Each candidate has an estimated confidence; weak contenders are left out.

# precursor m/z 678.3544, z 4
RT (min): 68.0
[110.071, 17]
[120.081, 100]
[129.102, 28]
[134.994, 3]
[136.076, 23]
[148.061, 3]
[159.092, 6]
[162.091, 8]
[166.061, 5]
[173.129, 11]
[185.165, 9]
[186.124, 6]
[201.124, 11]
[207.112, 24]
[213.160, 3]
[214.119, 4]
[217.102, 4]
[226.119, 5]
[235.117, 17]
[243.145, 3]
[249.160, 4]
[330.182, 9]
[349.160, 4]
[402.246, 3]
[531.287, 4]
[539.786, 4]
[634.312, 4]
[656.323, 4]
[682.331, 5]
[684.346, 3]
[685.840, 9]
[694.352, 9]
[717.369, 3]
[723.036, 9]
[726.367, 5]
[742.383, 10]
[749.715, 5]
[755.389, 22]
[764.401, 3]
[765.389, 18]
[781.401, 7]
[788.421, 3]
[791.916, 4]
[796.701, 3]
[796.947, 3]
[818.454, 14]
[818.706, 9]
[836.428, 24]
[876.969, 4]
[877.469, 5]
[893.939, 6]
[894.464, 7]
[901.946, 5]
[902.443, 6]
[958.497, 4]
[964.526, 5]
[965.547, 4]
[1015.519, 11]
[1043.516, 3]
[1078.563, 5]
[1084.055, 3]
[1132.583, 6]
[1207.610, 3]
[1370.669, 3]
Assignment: FSLVPHNYGLVLYENKAAYERQV (99%)
Mods: none
Elemental formula: C126H188N32O35
Calculated mass: 2709.3915 Da
Explained intensity: 68%
Taxon: Homo sapiens
Observed mass: 2709.388 Da
Order taken from the database: F1-L3, H6-Y8, G9-L10, R21-V23
Ions assigned: 402.25 [y3] | 531.29 [y4] | 694.35 [y5] | 765.39 [y6] | 836.43 [y7] | 964.53 [y8] | 1078.56 [y9] | 539.79 [y9++] | 1207.61 [y10] | 1370.67 [y11] | 685.84 [y11++] | 742.38 [y12++] | 791.92 [y13++] | 876.97 [y15++] | 1084.06 [y18++] | 723.04 [y18+++] | 1132.58 [y19++] | 755.39 [y19+++] | 788.42 [y20+++] | 330.18 [b3-H2O] | 207.11 [a2] | 173.13 [SL-CO internal] | 185.17 [LV-CO internal] | 201.12 [SL internal] | 213.16 [LV internal] | 235.12 [PH internal] | 243.15 [NK internal] | 349.16 [PHN internal] | 682.33 [PHNYGL internal] | 110.07 [H immonium] | 120.08 [F immonium] | 136.08 [Y immonium] | 877.47 [y15++ iso1]

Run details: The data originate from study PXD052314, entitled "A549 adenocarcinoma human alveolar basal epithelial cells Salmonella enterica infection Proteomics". The study covers Escherichia coli and Homo sapiens. Sample details: strain: A549; material: cells. Protease: none. MS/MS on Orbitrap Exploris 480, fragmentation by HCD.